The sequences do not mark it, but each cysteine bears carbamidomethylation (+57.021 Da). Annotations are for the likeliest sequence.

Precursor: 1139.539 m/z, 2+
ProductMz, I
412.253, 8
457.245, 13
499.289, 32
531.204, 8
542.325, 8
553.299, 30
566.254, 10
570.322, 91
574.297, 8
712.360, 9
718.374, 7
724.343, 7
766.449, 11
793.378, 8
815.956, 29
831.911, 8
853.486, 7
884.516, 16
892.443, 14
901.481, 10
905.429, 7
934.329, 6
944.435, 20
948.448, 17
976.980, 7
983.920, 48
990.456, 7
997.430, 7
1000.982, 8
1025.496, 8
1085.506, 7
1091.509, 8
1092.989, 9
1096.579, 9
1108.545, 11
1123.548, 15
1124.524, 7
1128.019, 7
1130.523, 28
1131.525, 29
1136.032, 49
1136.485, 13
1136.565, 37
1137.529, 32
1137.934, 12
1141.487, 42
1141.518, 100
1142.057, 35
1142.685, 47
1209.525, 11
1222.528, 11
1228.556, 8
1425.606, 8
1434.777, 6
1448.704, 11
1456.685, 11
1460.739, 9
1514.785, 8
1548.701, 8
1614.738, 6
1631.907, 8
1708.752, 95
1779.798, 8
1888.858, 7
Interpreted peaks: 793.378 [y7]; 1209.525 [y11]; 1425.606 [y13 +DT]; 1708.752 [y16 +PVS]; 1779.798 [y17 +A]; 499.289 [b5]; 570.322 [b6 +A]; 766.449 [b8 +PV]; 853.486 [b9 +S]; 1614.738 [b16]; 553.299 [b6-NH3]; 1130.523 [precursor-H2O++]
Putative IDs: {"LASNLAPVSDTNGNMEASEVMK": 0.90}
Theoretical neutral mass: 2277.0617 Da; Bonds covered: 7 of 21; From protein: Outer envelope protein 64, mitochondrial (OM64, F4KCL7); Protein positions: 471-492; Order not fixed by the main ion series: L1-L5, P7-V8, D10-T11, N12-M15, A17-K22

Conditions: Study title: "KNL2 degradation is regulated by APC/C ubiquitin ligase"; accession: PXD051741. The sample originates from Arabidopsis thaliana. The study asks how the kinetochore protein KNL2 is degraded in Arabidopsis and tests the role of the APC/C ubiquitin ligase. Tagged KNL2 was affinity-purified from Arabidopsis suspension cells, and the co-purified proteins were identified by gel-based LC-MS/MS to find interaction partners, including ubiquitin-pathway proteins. Sample conditions: extract: IgG bead affinity purification, in-gel tryptic digest. The digesting enzyme was trypsin. Note that the instrument was maXis.